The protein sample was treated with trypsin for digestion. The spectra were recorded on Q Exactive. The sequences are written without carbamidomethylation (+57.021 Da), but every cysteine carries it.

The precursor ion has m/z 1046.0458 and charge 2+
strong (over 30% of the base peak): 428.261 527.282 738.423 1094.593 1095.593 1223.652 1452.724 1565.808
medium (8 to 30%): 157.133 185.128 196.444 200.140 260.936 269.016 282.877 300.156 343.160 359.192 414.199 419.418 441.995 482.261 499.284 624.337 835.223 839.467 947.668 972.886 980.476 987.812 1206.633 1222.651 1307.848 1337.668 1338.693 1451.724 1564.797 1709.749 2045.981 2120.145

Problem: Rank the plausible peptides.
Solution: ALDNILNDQPASTPNVPGVR
Est. probability: 99%

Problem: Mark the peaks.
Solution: 428.26 = y4; 1095.59 = y11+i; 1094.59 = y11; 738.42 = y7; 527.28 = b5; 1452.72 = y14+i; 1451.72 = y14; 414.20 = b4; 1222.65 = y12; 1564.80 = y15; 839.47 = y8; 343.16 = int. LDN; 1337.67 = y13; 499.28 = a5; 980.48 = b9-NH3; 300.16 = b3; 185.13 = b2; 624.34 = y6-NH3; 157.13 = a2

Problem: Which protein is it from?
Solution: Kinesin-like protein (KIF5B, A0A671WMP3), residues 391 to 410.

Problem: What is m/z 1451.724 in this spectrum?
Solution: What appears at m/z 1451.724 is y14, namely the last 14 residues (NDQPASTPNVPGVR), charge 1+.

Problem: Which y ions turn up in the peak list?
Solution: y4, y7, y8, y11, y12, y13, y14 and y15.

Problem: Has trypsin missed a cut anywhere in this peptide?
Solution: None were missed.